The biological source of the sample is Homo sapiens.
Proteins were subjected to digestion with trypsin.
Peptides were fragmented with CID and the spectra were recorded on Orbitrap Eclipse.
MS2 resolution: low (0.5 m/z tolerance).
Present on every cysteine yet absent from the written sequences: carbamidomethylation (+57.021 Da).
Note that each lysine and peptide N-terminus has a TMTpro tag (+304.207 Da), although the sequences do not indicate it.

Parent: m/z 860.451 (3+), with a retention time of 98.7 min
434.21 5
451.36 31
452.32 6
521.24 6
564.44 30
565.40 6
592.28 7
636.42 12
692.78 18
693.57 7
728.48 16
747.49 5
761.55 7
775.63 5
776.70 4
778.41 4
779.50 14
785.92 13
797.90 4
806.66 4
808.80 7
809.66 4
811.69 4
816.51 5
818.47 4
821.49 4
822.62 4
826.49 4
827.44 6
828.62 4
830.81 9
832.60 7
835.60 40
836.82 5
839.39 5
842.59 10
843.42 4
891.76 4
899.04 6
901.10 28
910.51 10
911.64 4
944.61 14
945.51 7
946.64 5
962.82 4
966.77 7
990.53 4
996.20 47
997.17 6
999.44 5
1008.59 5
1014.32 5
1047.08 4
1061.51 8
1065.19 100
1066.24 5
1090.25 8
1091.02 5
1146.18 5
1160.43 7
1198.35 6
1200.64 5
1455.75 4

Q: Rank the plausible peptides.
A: EGTYDGSWALADVMSQLK
Estimated probability: 0.99
Other possibilities: none in contention

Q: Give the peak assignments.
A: [(434.21, "b1"), (451.36, "y1"), (452.32, "y1 isotope"), (564.44, "y2"), (565.40, "y2 isotope"), (592.28, "b3"), (636.42, "b9^2"), (692.78, "b10^2"), (728.48, "b11^2"), (761.55, "y4-H2O"), (779.50, "y4"), (785.92, "b12^2"), (835.60, "b13^2"), (901.10, "b14^2"), (910.51, "y5"), (911.64, "y5 isotope"), (944.61, "b15^2"), (1008.59, "b16^2"), (1065.19, "b17^2"), (1200.64, "b8"), (1455.75, "b11")]